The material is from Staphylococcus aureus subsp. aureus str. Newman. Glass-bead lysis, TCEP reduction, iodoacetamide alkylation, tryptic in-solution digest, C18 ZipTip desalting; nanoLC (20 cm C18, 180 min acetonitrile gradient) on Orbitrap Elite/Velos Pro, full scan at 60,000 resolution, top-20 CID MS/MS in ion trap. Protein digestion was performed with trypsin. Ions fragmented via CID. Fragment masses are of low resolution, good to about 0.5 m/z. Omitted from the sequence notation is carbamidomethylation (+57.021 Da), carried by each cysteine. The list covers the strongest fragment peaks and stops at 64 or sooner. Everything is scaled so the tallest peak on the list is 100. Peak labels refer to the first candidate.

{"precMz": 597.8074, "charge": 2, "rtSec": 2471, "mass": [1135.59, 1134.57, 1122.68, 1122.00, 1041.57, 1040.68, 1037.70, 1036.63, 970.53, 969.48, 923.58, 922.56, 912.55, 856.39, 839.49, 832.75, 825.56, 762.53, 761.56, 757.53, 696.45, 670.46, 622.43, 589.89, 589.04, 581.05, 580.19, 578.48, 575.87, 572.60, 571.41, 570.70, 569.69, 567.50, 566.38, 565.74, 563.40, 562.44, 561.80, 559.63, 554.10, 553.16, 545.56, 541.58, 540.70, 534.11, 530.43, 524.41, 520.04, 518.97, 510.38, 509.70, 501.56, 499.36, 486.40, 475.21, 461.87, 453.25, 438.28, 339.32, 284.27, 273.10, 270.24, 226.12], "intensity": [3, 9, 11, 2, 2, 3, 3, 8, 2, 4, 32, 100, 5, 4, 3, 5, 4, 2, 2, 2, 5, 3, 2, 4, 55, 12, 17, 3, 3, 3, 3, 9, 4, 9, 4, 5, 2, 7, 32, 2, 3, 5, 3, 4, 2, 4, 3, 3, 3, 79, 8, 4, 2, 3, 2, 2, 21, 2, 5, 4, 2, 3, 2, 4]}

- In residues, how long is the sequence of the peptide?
  It has 11 residues.

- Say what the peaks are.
  226.12 y2 +AK[Label:13C(6)15N(2)] | 339.32 y3 +I | 438.28 y4 +V | 567.50 y5 +E | 696.45 y6 +E | 825.56 y7 +E | 922.56 y8 +P | 461.87 y8++ | 1036.63 y9 +N | 518.97 y9++ | 273.10 b3 +ASN | 499.36 b5 +PE | 856.39 b8 +EEV | 969.48 b9 +I | 1040.68 b10 +A | 589.04 p-H2O++ | 923.58 y8 isotope | 970.53 b9 isotope | 1037.70 y9 isotope

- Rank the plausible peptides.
  ASNPEEEVIAK[Label:13C(6)15N(2)] (firm)

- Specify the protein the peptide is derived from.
  Elongation factor G (fusA, A6QEJ9), residues 292 to 302.

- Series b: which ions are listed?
  b3, b5, b8, b9 and b10.